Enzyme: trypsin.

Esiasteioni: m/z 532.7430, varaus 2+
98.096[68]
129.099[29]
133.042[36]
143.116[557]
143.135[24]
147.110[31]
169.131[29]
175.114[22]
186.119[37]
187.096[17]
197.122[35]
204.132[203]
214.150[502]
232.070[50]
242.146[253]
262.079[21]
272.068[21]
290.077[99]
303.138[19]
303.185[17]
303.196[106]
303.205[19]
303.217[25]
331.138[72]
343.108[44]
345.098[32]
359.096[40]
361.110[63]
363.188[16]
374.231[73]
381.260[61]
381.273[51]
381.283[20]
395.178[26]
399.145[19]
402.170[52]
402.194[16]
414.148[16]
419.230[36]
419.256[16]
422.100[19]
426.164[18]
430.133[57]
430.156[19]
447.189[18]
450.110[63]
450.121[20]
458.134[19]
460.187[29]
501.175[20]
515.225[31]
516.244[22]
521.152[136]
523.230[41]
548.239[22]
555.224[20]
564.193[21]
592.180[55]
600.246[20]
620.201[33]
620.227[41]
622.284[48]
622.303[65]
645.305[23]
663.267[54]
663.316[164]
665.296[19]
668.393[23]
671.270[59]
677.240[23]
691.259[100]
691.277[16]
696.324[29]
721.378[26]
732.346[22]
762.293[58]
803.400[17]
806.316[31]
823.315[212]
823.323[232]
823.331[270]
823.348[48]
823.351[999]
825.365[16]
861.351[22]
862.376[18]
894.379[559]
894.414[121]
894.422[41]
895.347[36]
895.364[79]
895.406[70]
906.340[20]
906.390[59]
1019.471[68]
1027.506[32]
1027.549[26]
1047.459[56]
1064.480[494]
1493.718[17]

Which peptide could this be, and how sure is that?
(+57.02)-IAC(+57.02)EC(+57.02)AVGK [0.90]

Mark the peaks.
894.38 -> y8; 143.12 -> a1; 1064.48 -> precursor; 242.15 -> b2; 204.13 -> y2; 663.32 -> y6; 521.15 -> internal AC(+57.02)EC(+57.02); 691.26 -> b5; 450.11 -> internal C(+57.02)EC(+57.02); 762.29 -> b6; 823.35 -> y7; 133.04 -> Imm-C(cam); 806.32 -> y7-17; 147.11 -> y1; 460.19 -> internal EC(+57.02)AV; 645.31 -> y6-18; 861.35 -> b7; 303.21 -> y3

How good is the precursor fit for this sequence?
Theoretical m/z 532.7468; mass error -7.1 ppm.

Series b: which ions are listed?
b2, b5, b6 and b7.

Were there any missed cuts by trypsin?
No, none.

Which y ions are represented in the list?
y1, y2, y3, y6, y7 and y8.